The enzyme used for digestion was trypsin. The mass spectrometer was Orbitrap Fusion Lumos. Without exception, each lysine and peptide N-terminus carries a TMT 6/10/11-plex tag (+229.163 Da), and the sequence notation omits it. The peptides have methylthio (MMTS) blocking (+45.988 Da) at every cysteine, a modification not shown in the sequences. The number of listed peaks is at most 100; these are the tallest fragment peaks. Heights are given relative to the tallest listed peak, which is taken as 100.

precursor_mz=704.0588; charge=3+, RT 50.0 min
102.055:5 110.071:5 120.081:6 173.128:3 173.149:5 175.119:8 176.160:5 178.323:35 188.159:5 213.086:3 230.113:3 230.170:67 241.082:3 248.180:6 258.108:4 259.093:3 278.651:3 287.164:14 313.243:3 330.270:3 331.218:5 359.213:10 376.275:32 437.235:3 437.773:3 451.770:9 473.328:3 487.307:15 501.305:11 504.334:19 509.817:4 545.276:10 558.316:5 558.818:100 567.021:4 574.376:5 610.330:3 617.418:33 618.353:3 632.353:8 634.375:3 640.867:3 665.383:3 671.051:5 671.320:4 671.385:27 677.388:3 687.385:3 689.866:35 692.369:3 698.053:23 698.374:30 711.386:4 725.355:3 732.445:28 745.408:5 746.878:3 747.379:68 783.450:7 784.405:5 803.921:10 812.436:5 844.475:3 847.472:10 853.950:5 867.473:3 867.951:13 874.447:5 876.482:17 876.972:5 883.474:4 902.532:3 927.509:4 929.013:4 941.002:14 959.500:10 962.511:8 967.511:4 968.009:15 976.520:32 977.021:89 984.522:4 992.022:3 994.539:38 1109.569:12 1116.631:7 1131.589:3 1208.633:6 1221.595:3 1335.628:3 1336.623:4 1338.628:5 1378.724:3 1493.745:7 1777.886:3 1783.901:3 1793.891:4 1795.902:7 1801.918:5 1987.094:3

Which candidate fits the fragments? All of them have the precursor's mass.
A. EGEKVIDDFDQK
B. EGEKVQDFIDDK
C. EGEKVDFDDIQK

Choice C, EGEKVDFDDIQK.

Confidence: very strong
Marked peaks:
| m/z | ion |
|---|---|
| 376.275 | y1 +K |
| 504.334 | y2 +Q |
| 617.418 | y3 +I |
| 732.445 | y4 +D |
| 847.472 | y5 +D |
| 994.539 | y6 +F |
| 1109.569 | y7 +D |
| 1208.633 | y8 +V |
| 783.450 | y9++ +K |
| 876.482 | y11++ +GE |
| 359.213 | b1 +E |
| 545.276 | b3 +GE |
| 902.532 | b4 +K |
| 451.770 | b4++ |
| 501.305 | b5++ +V |
| 1116.631 | b6 +D |
| 558.818 | b6++ |
| 632.353 | b7++ +F |
| 1378.724 | b8 +D |
| 689.866 | b8++ |
| 1493.745 | b9 +D |
| 747.379 | b9++ |
| 803.921 | b10++ +I |
| 867.951 | b11++ +Q |
| 487.307 | y2-NH3 |
| 867.473 | y11-H2O++ |
| 331.218 | a1 |
| 698.053 | parent-H2O+++ |
| 102.055 | Imm-E |
| 120.081 | Imm-F |
| 230.170 | tag ion |